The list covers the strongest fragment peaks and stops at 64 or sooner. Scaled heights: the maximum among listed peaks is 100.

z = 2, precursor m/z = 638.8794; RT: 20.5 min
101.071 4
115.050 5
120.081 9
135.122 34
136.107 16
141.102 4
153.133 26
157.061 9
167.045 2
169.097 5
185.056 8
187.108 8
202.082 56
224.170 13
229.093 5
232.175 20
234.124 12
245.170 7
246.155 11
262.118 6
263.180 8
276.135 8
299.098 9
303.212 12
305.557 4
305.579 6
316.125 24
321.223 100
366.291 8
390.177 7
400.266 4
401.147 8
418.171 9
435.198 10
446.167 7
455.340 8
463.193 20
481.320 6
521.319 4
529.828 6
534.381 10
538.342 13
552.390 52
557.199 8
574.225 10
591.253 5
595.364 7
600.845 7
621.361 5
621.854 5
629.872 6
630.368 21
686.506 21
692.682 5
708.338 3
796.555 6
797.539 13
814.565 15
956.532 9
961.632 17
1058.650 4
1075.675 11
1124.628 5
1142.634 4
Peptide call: SNNFQK[Label:13C(6)]PK[Label:13C(6)]PAK[Label:13C(6)]
Est. probability: 0.99
Not ruled out: none found
Modified residues: a heavy SILAC label on K6, a heavy SILAC label on K8 and a heavy SILAC label on K11
Calculated mass: 1275.7434 Da
Mass error: +0.7 ppm
Matched intensity: 84%
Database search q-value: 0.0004
Neutral mass: 1275.744 Da
Residues whose order the peaks leave open: none
Peaks accounted for:
* 321.223 = y3
* 202.082 = b2
* 552.390 = y5
* 135.122 = y1-H2O
* 153.133 = y1
* 316.125 = b3
* 686.506 = y6
* 630.368 = precursor-NH3^2
* 232.175 = int(K[Label:13C(6)]P)
* 463.193 = b4
* 961.632 = y8
* 136.107 = y1-NH3
* 814.565 = y7
* 538.342 = y9^2
* 797.539 = y7-NH3
* 224.170 = y2
* 234.124 = int(NF-CO)
* 303.212 = y3-H2O
* 1075.675 = y9
* 574.225 = b5-NH3
* 435.198 = a4
* 299.098 = b3-NH3
* 956.532 = b8
* 120.081 = imm F
* 276.135 = int(FQ)
* 185.056 = b2-NH3
* 455.340 = y4
* 366.291 = int(K[Label:13C(6)]PK[Label:13C(6)])
* 263.180 = int(QK[Label:13C(6)])
* 446.167 = b4-NH3
* 595.364 = y10^2
* 390.177 = int(NFQ)
* 629.872 = precursor-H2O^2
* 262.118 = int(NF)
* 481.320 = y8^2
* 529.828 = y9-NH3^2
* 169.097 = int(PA)
* 1124.628 = b10
* 591.253 = b5
* 229.093 = int(NN)
* 400.266 = int(PK[Label:13C(6)]PA)
* 1058.650 = y9-NH3
* 141.102 = int(PA-CO)
* 101.071 = imm Q
* 708.338 = b6-NH3

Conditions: The biological source of the sample is Mus musculus. Experimental condition: treatment: pulsed SILAC heavy lysine diet. Protein digestion was performed with trypsin. The method of fragmentation was HCD.